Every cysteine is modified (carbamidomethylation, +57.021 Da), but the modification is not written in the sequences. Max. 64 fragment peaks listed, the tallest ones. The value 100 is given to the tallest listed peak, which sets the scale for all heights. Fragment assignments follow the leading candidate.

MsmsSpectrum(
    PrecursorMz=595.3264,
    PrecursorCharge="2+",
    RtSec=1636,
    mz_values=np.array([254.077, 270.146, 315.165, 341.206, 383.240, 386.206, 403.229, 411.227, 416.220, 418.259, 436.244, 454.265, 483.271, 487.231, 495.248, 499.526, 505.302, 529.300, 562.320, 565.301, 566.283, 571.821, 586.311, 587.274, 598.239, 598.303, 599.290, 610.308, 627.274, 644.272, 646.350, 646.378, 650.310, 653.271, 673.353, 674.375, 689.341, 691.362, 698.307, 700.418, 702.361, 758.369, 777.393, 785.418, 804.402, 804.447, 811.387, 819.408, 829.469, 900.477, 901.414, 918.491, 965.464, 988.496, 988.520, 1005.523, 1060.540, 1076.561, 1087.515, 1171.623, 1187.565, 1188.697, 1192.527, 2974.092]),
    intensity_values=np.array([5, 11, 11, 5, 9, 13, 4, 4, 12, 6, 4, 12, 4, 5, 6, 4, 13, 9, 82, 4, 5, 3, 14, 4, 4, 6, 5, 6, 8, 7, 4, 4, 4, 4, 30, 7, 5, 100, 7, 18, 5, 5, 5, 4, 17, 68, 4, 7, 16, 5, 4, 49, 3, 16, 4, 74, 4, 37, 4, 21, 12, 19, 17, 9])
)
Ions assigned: {"int. SNL": 315.165, "b4": 386.206, "y5": 505.302, "y6": 562.320, "y7-18": 673.353, "y7": 691.362, "y8": 804.447, "y9-18": 900.477, "y9": 918.491, "y10-17": 988.496, "y10": 1005.523, "y11": 1076.561}
Possible peptides:
1) LASNLEGSGITK (confidence 0.99)
Mods: none | Chemical formula: C50H88N14O19 | Calculated mass: 1188.6350 Da | Matched intensity: 57% | Bond coverage: 7 of 11 | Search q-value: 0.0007 | Source protein: Barrier-to-autointegration factor (BJG266_LOCUS674, A0A813MP18) | Residues the ladder does not order: S8-K12

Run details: Material from Adineta vaga was analysed. The digestion used trypsin. For these measurements the instrument was timsTOF Pro.